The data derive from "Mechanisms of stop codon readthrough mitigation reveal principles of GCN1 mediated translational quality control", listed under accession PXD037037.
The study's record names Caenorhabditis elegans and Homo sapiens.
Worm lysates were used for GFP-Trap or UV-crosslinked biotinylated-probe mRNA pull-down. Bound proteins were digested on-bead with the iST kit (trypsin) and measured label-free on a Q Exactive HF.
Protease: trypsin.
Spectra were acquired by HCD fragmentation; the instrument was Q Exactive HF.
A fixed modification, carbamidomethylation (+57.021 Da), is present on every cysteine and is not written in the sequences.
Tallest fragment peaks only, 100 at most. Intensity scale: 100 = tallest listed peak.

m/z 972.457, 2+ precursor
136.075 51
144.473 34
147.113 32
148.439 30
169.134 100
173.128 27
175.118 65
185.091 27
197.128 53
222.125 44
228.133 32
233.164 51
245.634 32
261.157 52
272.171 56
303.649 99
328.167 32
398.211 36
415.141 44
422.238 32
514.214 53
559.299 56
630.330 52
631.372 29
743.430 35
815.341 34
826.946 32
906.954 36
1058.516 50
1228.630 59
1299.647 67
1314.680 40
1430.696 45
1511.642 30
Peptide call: DSDPVMAGIGEEIAHFQK (prob. 0.98)
Modifications: none
Formula: C84H130N22O29S
Bond coverage: 10 of 17
Species: Homo sapiens
Precursor neutral mass: 1942.899 Da
Annotated peaks: {"y12": 1299.647, "y11": 1228.630, "y4": 559.299, "b5": 514.214, "y5": 630.330, "y9": 1058.516, "y13": 1430.696, "b4": 415.141, "y6": 743.430, "internal GIG": 228.133, "y3": 422.238, "y1": 147.113, "internal PVM": 328.167}